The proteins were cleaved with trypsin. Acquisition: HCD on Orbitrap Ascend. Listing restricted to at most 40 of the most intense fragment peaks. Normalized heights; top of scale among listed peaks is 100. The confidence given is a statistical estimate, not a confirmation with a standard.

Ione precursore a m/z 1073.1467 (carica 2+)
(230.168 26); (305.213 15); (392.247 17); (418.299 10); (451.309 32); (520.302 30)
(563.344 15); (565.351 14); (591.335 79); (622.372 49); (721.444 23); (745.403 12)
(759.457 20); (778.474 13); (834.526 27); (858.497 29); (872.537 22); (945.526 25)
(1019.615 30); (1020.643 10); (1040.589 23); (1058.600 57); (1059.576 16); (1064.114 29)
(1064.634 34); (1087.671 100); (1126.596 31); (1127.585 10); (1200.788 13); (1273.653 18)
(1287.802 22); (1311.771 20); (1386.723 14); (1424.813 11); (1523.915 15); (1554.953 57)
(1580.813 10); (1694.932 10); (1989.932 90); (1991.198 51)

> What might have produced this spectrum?
(+304.21)-SQAPGISLPGVLVGNK(+304.21)
Estimated probability: 90%
Alternatives: nothing close

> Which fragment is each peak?
- 305.213: whole tag
- 392.247: b1+
- 451.309: y1+
- 520.302: b2+
- 563.344: a3+
- 565.351: y2+
- 591.335: b3+
- 622.372: y3+
- 721.444: y4+
- 745.403: b5+
- 834.526: y5+
- 858.497: b6+
- 945.526: b7+
- 1040.589: b8-H2O+
- 1058.600: b8+
- 1064.634: prec-NH3++
- 1087.671: y8+
- 1287.802: y10+
- 1311.771: b11+
- 1424.813: b12+
- 1523.915: b13+
- 1554.953: y13+
- 1694.932: b15+

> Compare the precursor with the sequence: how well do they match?
From the calculated m/z, 1073.1480, an error of -1.2 ppm follows.

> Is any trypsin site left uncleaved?
No, none.

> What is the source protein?
Intraflagellar transport protein 27 homolog (IFT27, Q9BW83, Homo sapiens), residues 109 to 124.